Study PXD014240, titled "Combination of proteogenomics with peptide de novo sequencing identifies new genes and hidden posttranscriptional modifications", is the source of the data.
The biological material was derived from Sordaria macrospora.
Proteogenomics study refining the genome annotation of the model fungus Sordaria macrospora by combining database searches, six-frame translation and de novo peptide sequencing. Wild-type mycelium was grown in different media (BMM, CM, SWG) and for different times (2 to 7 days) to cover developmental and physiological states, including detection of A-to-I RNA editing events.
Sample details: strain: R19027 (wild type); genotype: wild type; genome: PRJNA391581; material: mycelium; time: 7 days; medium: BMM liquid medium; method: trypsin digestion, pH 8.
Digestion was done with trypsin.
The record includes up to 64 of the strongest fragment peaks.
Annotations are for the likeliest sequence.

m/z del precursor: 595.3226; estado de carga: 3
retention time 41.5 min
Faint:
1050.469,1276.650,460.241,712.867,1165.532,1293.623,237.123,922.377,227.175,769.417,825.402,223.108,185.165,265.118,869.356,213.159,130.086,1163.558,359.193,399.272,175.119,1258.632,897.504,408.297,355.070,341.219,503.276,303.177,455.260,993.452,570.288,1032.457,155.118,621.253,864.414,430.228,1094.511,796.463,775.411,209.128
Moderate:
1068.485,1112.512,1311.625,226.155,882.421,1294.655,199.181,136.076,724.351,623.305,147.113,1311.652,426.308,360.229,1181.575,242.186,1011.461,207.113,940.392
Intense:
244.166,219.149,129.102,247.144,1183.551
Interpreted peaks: 147.11 [y1], 244.17 [y2], 359.19 [y3], 460.24 [y4], 623.31 [y5], 724.35 [y6], 825.40 [y7], 882.42 [y8], 1011.46 [y9], 1112.51 [y10], 1183.55 [y11], 1311.65 [y12], 712.87 [y13^2], 769.42 [y14^2], 247.14 [b2], 360.23 [b3], 129.10 [y1-H2O], 130.09 [y1-NH3], 226.16 [y2-H2O], 864.41 [y8-H2O], 993.45 [y9-H2O], 1094.51 [y10-H2O], 1165.53 [y11-H2O], 1293.62 [y12-H2O], 219.15 [a2], 185.17 [internal VI-CO], 199.18 [internal II-CO], 213.16 [internal VI], 227.18 [internal II], 237.12 [internal TY-CO], 242.19 [internal IK], 265.12 [internal TY], 426.31 [internal IIKA], 430.23 [internal KATE], 136.08 [Y immonium]
Top candidate: FVIIKATEGTTYTDPK 99%
Modified residues: none; Molecular formula: C82H130N18O26; Precursor neutral mass: 1782.946 Da; Residues whose order the peaks leave open: F1-V2